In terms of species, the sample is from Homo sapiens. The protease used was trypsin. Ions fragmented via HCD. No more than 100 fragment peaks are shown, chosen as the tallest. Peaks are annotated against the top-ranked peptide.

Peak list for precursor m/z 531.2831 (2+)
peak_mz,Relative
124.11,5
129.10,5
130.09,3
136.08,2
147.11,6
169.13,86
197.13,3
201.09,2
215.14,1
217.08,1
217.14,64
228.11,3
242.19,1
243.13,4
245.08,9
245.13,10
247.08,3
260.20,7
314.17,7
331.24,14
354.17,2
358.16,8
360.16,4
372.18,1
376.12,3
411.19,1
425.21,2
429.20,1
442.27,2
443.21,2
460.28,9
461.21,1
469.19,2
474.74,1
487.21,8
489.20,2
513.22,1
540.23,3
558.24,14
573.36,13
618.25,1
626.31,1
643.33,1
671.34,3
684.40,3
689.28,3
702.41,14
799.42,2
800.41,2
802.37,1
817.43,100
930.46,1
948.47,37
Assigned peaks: 147.11: y1 +K, 260.20: y2 +L, 331.24: y3 +A, 460.28: y4 +E, 573.36: y5 +L, 702.41: y6 +Q(deam), 817.43: y7 +D, 948.47: y8 +M, 474.74: y8++, 245.13: b2 +LM, 360.16: b3 +D, 489.20: b4 +Q(deam), 802.37: b7 +LEA, 129.10: y1-H2O, 130.09: y1-NH3, 242.19: y2-H2O, 442.27: y4-H2O, 684.40: y6-H2O, 799.42: y7-H2O, 800.41: y7-NH3, 930.46: y8-H2O, 217.14: a2, 461.21: a4, 201.09: internal EA, 215.14: internal Q(deam)L-CO, 217.08: internal DQ(deam)-CO, 243.13: internal Q(deam)L, 245.08: internal DQ(deam), 247.08: internal MD, 314.17: internal LEA, 354.17: internal Q(deam)LE-H2O, 358.16: internal DQ(deam)L, 372.18: internal Q(deam)LE, 376.12: internal MDQ(deam), 487.21: internal DQ(deam)LE
Peptide candidates:
#1 LMDQ(deam)LEALK, 99%
Modified residues: deamidation on Q4
Formula: C46H80N10O16S
Cleavages seen: 8 of 8
Protein's organism: Homo sapiens
Measured neutral mass: 1060.552 Da
Order not fixed by the main ion series: none